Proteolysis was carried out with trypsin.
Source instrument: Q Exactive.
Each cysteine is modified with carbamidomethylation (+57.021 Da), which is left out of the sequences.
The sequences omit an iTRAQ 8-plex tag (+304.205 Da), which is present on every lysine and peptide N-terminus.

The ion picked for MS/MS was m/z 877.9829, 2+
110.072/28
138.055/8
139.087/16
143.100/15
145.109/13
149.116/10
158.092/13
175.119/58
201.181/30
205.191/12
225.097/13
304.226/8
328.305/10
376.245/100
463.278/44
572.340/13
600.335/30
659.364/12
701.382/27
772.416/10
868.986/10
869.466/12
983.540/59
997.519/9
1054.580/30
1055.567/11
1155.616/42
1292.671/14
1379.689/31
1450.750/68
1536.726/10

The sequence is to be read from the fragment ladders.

The precursor's neutral mass is 1753.951 Da, given m/z 877.9829 and charge 2+.

The y ladder begins at 19.018 (water plus a proton) and is read from the C-terminus:
y1 175.119: +156.101 = R
y(n) 659.364: +484.245 = residues left unassigned
y(n) 983.540: +324.176 = residues left unassigned
y(n) 1054.580: +71.040 = A
y(n) 1155.616: +101.036 = T
y(n) 1292.671: +137.055 = H
y(n) 1379.689: +87.018 = S
The gap from the last y ion to the whole peptide (MH+) is 375.27, which corresponds to A with the terminal +304.21

Starting from a proton (1.007), the b series reads from the N-terminus:
b1 376.245: +375.238 = A with the terminal +304.21
b2 463.278: +87.033 = S
b3 600.335: +137.057 = H
b4 701.382: +101.047 = T
b5 772.416: +71.034 = A
b6 869.466: +97.050 = P
b7 997.519: +128.053 = Q

Given the precursor mass, the b ion at 997.519 and the y ion at 659.364 break bonds that are 99.08 apart: V

These steps get as far as ASHTAPQV[gap 484.245]R, leaving the gaps open.

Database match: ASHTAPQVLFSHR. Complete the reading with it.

The gap of 484.245 is LFSH, calculated 484.243.
Total: 1753.953 Da calculated, 1753.951 Da from the precursor.

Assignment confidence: very high
Ion assignments:
- immonium H, 110.072
- y1-NH3, 158.092
- y1, 175.119
- int SH, 225.097
- b1, 376.245
- b2, 463.278
- a3, 572.340
- b3, 600.335
- y5, 659.364
- b4, 701.382
- b5, 772.416
- precursor-H2O^2+, 868.986
- b6, 869.466
- y8, 983.540
- b7, 997.519
- y9, 1054.580
- y10, 1155.616
- y11, 1292.671
- y12, 1379.689